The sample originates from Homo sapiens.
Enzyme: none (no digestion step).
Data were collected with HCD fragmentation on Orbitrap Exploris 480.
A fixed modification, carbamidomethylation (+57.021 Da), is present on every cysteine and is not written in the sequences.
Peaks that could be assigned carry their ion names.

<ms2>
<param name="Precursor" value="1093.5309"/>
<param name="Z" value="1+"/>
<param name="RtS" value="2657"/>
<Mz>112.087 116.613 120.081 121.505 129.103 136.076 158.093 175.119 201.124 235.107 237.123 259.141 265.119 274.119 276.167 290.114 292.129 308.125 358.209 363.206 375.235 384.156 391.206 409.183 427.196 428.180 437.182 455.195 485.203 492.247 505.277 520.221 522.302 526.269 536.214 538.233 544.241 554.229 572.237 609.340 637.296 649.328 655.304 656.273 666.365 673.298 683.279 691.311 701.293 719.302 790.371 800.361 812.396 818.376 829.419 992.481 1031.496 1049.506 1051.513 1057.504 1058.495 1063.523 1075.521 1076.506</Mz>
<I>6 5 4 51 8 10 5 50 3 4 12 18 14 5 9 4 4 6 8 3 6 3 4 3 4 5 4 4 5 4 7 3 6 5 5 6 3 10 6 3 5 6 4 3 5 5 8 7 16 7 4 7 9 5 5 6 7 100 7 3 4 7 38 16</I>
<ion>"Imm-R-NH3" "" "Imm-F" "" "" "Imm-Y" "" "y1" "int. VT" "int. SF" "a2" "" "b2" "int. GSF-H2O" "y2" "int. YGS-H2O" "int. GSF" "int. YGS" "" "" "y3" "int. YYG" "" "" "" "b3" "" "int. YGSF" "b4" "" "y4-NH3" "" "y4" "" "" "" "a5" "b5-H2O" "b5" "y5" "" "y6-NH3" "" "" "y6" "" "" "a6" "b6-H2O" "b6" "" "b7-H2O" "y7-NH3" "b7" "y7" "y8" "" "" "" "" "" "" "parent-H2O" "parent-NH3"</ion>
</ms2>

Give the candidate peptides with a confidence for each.
TYYGSFVTR
Confidence in the match: very high, 99%

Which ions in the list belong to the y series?
y1, y2, y3, y4, y5, y6, y7 and y8.

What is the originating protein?
Eukaryotic translation initiation factor 3 subunit H (EIF3H, O15372), residues 123 to 131.

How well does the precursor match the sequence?
A theoretical m/z of 1093.5313 puts the error at -0.4 ppm.